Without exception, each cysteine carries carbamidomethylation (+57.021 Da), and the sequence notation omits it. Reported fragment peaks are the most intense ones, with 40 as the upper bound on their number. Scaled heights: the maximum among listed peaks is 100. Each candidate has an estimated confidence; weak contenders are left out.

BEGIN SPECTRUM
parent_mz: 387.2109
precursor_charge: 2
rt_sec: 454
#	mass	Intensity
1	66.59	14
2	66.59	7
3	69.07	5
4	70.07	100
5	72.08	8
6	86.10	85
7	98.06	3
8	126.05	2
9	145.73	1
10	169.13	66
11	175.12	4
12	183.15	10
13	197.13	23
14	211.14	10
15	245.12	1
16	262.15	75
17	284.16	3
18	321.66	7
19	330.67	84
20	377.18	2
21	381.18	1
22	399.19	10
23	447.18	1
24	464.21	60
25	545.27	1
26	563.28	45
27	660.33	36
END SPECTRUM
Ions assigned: y1 (175.12); y2 (262.15); y3 (377.18); y4 (464.21); y5 (563.28); y6 (660.33); y6^2+ (330.67); b2 (211.14); y2-NH3 (245.12); y4-NH3 (447.18); y5-H2O (545.27); y6-H2O^2+ (321.66); a2 (183.15); internal PV-CO (169.13); internal PV (197.13); internal PVS (284.16); internal PVSD (399.19); immonium P (70.07); immonium V (72.08); immonium L/I (86.10)
Possible identities:
  IPVSDSR	0.99
Mods: none; Molecular formula: C32H56N10O12; Calculated mass: 772.4079 Da; Error: -0.9 ppm; Cleavages seen: 6 of 6; Protein match: Cyclic nucleotide-binding domain protein (MXAN_6248, Q1CYZ6); Protein positions: 388-394; Organism: Myxococcus xanthus; Residues whose order the peaks leave open: none

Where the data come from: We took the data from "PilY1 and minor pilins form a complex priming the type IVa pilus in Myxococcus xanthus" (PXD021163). Taxonomy: Myxococcus xanthus DK 1622. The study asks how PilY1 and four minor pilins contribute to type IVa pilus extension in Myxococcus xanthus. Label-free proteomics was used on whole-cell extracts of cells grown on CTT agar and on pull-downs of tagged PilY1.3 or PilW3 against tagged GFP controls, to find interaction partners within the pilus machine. Sample details: strain: DK1622 derivative. Proteolytic enzyme: trypsin. The data come from Q Exactive.